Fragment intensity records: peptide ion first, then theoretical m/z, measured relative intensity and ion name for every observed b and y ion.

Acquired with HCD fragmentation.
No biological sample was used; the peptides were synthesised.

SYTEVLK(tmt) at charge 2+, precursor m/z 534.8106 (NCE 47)
mz: 251.1026; height: 21; annotation: b2
mz: 352.1503; height: 7; annotation: b3
mz: 376.2757; height: 100; annotation: y1
mz: 489.3598; height: 71; annotation: y2
mz: 588.4282; height: 27; annotation: y3
mz: 717.4708; height: 6; annotation: y4
mz: 818.5185; height: 2; annotation: y5

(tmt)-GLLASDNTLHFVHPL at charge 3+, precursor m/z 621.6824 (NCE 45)
mz: 132.1019; height: 3; annotation: y1
mz: 229.1547; height: 100; annotation: y2
mz: 287.1917; height: 21; annotation: b1
mz: 400.2757; height: 60; annotation: b2
mz: 513.3598; height: 65; annotation: b3
mz: 584.3969; height: 48; annotation: b4
mz: 612.3504; height: 5; annotation: y5
mz: 626.3484; height: 5; annotation: b10++
mz: 671.4290; height: 14; annotation: b5
mz: 749.4093; height: 2; annotation: y6
mz: 786.4559; height: 45; annotation: b6
mz: 900.4988; height: 23; annotation: b7
mz: 1001.5465; height: 26; annotation: b8
mz: 1114.6306; height: 19; annotation: b9

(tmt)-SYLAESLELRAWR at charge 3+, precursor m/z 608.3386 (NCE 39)
mz: 175.1190; height: 61; annotation: y1
mz: 294.6719; height: 4; annotation: y4++
mz: 317.2022; height: 18; annotation: b1
mz: 351.2139; height: 100; annotation: y5++
mz: 361.1983; height: 8; annotation: y2
mz: 415.7352; height: 3; annotation: y6++
mz: 432.2354; height: 30; annotation: y3
mz: 472.2773; height: 6; annotation: y7++
mz: 480.2656; height: 45; annotation: b2
mz: 515.7933; height: 67; annotation: y8++
mz: 580.3146; height: 2; annotation: y9++
mz: 588.3365; height: 3; annotation: y4
mz: 593.3496; height: 59; annotation: b3
mz: 615.8331; height: 12; annotation: y10++
mz: 664.3867; height: 57; annotation: b4
mz: 672.3751; height: 8; annotation: y11++
mz: 696.3903; height: 16; annotation: b10++
mz: 701.4205; height: 6; annotation: y5
mz: 731.9088; height: 6; annotation: b11++
mz: 753.9068; height: 12; annotation: y12++
mz: 793.4293; height: 38; annotation: b5
mz: 824.9484; height: 12; annotation: b12++
mz: 830.4631; height: 3; annotation: y6
mz: 880.4614; height: 26; annotation: b6
mz: 993.5454; height: 6; annotation: b7
mz: 1030.5792; height: 4; annotation: y8
mz: 1122.5880; height: 8; annotation: b8
mz: 1159.6218; height: 2; annotation: y9
mz: 1230.6589; height: 3; annotation: y10

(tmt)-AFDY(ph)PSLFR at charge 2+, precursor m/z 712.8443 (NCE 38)
mz: 175.1190; height: 65; annotation: y1
mz: 301.2073; height: 41; annotation: b1
mz: 322.1874; height: 27; annotation: y2
mz: 435.2714; height: 11; annotation: y3
mz: 448.2757; height: 17; annotation: b2
mz: 522.3035; height: 3; annotation: y4
mz: 563.3027; height: 100; annotation: b3
mz: 619.3562; height: 17; annotation: y5
mz: 806.3323; height: 36; annotation: b4
mz: 862.3859; height: 50; annotation: y6
mz: 903.3851; height: 2; annotation: b5
mz: 977.4128; height: 8; annotation: y7
mz: 990.4171; height: 14; annotation: b6
mz: 1103.5012; height: 6; annotation: b7
mz: 1124.4812; height: 11; annotation: y8
mz: 1250.5696; height: 11; annotation: b8

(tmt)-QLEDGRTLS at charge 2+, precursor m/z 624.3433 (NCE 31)
mz: 219.1339; height: 4; annotation: y2
mz: 358.2288; height: 20; annotation: b1
mz: 464.7561; height: 26; annotation: b6++
mz: 471.3128; height: 11; annotation: b2
mz: 515.2800; height: 18; annotation: b7++
mz: 533.3042; height: 98; annotation: y5
mz: 571.8220; height: 29; annotation: b8++
mz: 600.3555; height: 19; annotation: b3
mz: 648.3311; height: 15; annotation: y6
mz: 715.3824; height: 100; annotation: b4
mz: 772.4039; height: 5; annotation: b5
mz: 777.3737; height: 8; annotation: y7
mz: 890.4578; height: 25; annotation: y8
mz: 1029.5526; height: 2; annotation: b7

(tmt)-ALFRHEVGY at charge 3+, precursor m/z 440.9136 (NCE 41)
mz: 182.0812; height: 70; annotation: y1
mz: 239.1026; height: 19; annotation: y2
mz: 301.2073; height: 31; annotation: b1
mz: 359.2341; height: 100; annotation: b4++
mz: 414.2914; height: 51; annotation: b2
mz: 427.7635; height: 41; annotation: b5++
mz: 492.2849; height: 43; annotation: b6++
mz: 541.8190; height: 3; annotation: b7++
mz: 561.3598; height: 38; annotation: b3
mz: 570.3298; height: 1; annotation: b8++
mz: 717.4609; height: 26; annotation: b4

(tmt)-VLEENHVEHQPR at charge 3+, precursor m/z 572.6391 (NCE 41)
mz: 175.1190; height: 19; annotation: y1
mz: 269.1483; height: 5; annotation: y4++
mz: 272.1717; height: 40; annotation: y2
mz: 329.2386; height: 40; annotation: b1
mz: 383.2037; height: 15; annotation: y6++
mz: 400.2303; height: 16; annotation: y3
mz: 442.3227; height: 30; annotation: b2
mz: 451.7332; height: 7; annotation: y7++
mz: 476.2585; height: 20; annotation: b6++
mz: 508.7547; height: 1; annotation: y8++
mz: 525.7927; height: 3; annotation: b7++
mz: 537.2892; height: 65; annotation: y4
mz: 571.3653; height: 52; annotation: b3
mz: 590.3140; height: 5; annotation: b8++
mz: 637.7972; height: 1; annotation: y10++
mz: 658.8434; height: 2; annotation: b9++
mz: 666.3318; height: 88; annotation: y5
mz: 694.3393; height: 1; annotation: y11++
mz: 700.4079; height: 64; annotation: b4
mz: 765.4002; height: 59; annotation: y6
mz: 814.4508; height: 100; annotation: b5
mz: 902.4591; height: 8; annotation: y7
mz: 951.5097; height: 6; annotation: b6
mz: 1016.5021; height: 3; annotation: y8
mz: 1050.5781; height: 1; annotation: b7
mz: 1145.5447; height: 2; annotation: y9
mz: 1179.6207; height: 2; annotation: b8
mz: 1387.6713; height: 1; annotation: y11

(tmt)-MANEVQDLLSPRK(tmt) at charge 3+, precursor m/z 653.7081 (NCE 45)
mz: 315.2184; height: 7; annotation: y3++
mz: 358.7345; height: 5; annotation: y4++
mz: 361.2107; height: 37; annotation: b1
mz: 376.2757; height: 64; annotation: y1
mz: 415.2765; height: 2; annotation: y5++
mz: 432.2478; height: 30; annotation: b2
mz: 471.8185; height: 34; annotation: y6++
mz: 529.3320; height: 2; annotation: y7++
mz: 546.2907; height: 50; annotation: b3
mz: 629.4296; height: 9; annotation: y3
mz: 642.8955; height: 4; annotation: y9++
mz: 675.3333; height: 100; annotation: b4
mz: 707.4168; height: 2; annotation: y10++
mz: 716.4617; height: 11; annotation: y4
mz: 764.4382; height: 2; annotation: y11++
mz: 774.4017; height: 30; annotation: b5
mz: 792.4243; height: 2; annotation: b12++
mz: 799.9568; height: 2; annotation: y12++
mz: 829.5457; height: 8; annotation: y5
mz: 902.4603; height: 8; annotation: b6
mz: 942.6298; height: 16; annotation: y6
mz: 1017.4872; height: 45; annotation: b7
mz: 1057.6567; height: 7; annotation: y7
mz: 1130.5713; height: 5; annotation: b8
mz: 1185.7153; height: 11; annotation: y8
mz: 1284.7837; height: 7; annotation: y9
mz: 1413.8263; height: 3; annotation: y10

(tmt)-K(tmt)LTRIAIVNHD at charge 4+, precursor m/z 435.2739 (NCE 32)
mz: 134.0448; height: 4; annotation: y1
mz: 271.1037; height: 11; annotation: y2
mz: 294.2177; height: 2; annotation: b1++
mz: 319.8918; height: 7; annotation: b4+++
mz: 350.7597; height: 3; annotation: b2++
mz: 381.2656; height: 5; annotation: b6+++
mz: 385.1466; height: 3; annotation: y3
mz: 401.2836; height: 3; annotation: b3++
mz: 418.9602; height: 12; annotation: b7+++
mz: 451.9831; height: 21; annotation: b8+++
mz: 479.3341; height: 1; annotation: b4++
mz: 484.2150; height: 3; annotation: y4
mz: 489.9974; height: 100; annotation: b9+++
mz: 571.3947; height: 4; annotation: b6++
mz: 597.2991; height: 1; annotation: y5
mz: 627.9368; height: 8; annotation: b7++
mz: 677.4709; height: 6; annotation: b8++
mz: 734.4924; height: 3; annotation: b9++

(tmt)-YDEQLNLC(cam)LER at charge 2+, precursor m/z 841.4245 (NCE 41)
mz: 175.1190; height: 100; annotation: y1
mz: 304.1616; height: 11; annotation: y2
mz: 393.2336; height: 24; annotation: b1
mz: 417.2456; height: 9; annotation: y3
mz: 508.2605; height: 74; annotation: b2
mz: 577.2762; height: 11; annotation: y4
mz: 637.3031; height: 44; annotation: b3
mz: 690.3604; height: 11; annotation: y5
mz: 765.3616; height: 81; annotation: b4
mz: 804.4033; height: 9; annotation: y6
mz: 878.4457; height: 32; annotation: b5
mz: 917.4873; height: 9; annotation: y7
mz: 992.4886; height: 42; annotation: b6
mz: 1045.5459; height: 14; annotation: y8
mz: 1105.5728; height: 9; annotation: b7
mz: 1174.5885; height: 40; annotation: y9
mz: 1289.6155; height: 10; annotation: y10

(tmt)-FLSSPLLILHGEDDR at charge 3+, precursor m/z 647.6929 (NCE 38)
mz: 175.1190; height: 55; annotation: y1
mz: 290.1459; height: 100; annotation: y2
mz: 364.6516; height: 65; annotation: y6++
mz: 377.2386; height: 13; annotation: b1
mz: 405.1729; height: 11; annotation: y3
mz: 421.1936; height: 13; annotation: y7++
mz: 477.7356; height: 4; annotation: y8++
mz: 490.3227; height: 14; annotation: b2
mz: 534.2155; height: 5; annotation: y4
mz: 534.2776; height: 1; annotation: y9++
mz: 577.3547; height: 18; annotation: b3
mz: 591.2369; height: 73; annotation: y5
mz: 639.3461; height: 1; annotation: y11++
mz: 664.3867; height: 80; annotation: b4
mz: 728.2958; height: 76; annotation: y6
mz: 761.4395; height: 2; annotation: b5
mz: 826.4665; height: 2; annotation: b13++
mz: 841.3799; height: 48; annotation: y7
mz: 874.5236; height: 83; annotation: b6
mz: 954.4639; height: 20; annotation: y8
mz: 987.6076; height: 44; annotation: b7
mz: 1067.5480; height: 9; annotation: y9
mz: 1100.6917; height: 12; annotation: b8
mz: 1180.6321; height: 2; annotation: y10
mz: 1213.7758; height: 4; annotation: b9
mz: 1277.6848; height: 2; annotation: y11

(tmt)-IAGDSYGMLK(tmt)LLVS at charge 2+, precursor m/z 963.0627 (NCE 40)
mz: 205.1183; height: 2; annotation: y2
mz: 343.2543; height: 92; annotation: b1
mz: 414.2914; height: 42; annotation: b2
mz: 471.3128; height: 9; annotation: b3
mz: 586.3398; height: 89; annotation: b4
mz: 673.3718; height: 22; annotation: b5
mz: 747.9232; height: 100; annotation: b10++
mz: 788.5443; height: 12; annotation: y5
mz: 804.4652; height: 42; annotation: b11++
mz: 836.4351; height: 14; annotation: b6
mz: 861.0072; height: 16; annotation: b12++
mz: 893.4566; height: 32; annotation: b7
mz: 901.6284; height: 5; annotation: y6
mz: 910.5414; height: 6; annotation: b13++
mz: 1024.4971; height: 32; annotation: b8
mz: 1032.6688; height: 2; annotation: y7
mz: 1089.6903; height: 5; annotation: y8
mz: 1137.5812; height: 21; annotation: b9
mz: 1252.7537; height: 1; annotation: y9
mz: 1511.8341; height: 1; annotation: y12
mz: 1582.8712; height: 1; annotation: y13

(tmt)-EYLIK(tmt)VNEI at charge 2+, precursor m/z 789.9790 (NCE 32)
mz: 359.2128; height: 57; annotation: b1
mz: 375.1874; height: 2; annotation: y3
mz: 522.2761; height: 36; annotation: b2
mz: 553.3547; height: 69; annotation: b5++
mz: 602.8889; height: 60; annotation: b6++
mz: 635.3602; height: 44; annotation: b3
mz: 659.9104; height: 54; annotation: b7++
mz: 724.4317; height: 100; annotation: b8++
mz: 748.4443; height: 36; annotation: b4
mz: 831.5137; height: 37; annotation: y5
mz: 944.5978; height: 20; annotation: y6
mz: 1057.6819; height: 12; annotation: y7
mz: 1105.7021; height: 3; annotation: b5
mz: 1204.7705; height: 3; annotation: b6
mz: 1220.7452; height: 20; annotation: y8

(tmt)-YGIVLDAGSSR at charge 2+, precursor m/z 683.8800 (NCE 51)
mz: 175.1190; height: 67; annotation: y1
mz: 262.1510; height: 10; annotation: y2
mz: 349.1830; height: 5; annotation: y3
mz: 393.2336; height: 39; annotation: b1
mz: 406.2045; height: 6; annotation: y4
mz: 450.2550; height: 100; annotation: b2
mz: 477.2416; height: 60; annotation: y5
mz: 563.3391; height: 65; annotation: b3
mz: 592.2686; height: 3; annotation: y6
mz: 662.4075; height: 27; annotation: b4
mz: 775.4915; height: 3; annotation: b5
mz: 890.5185; height: 9; annotation: b6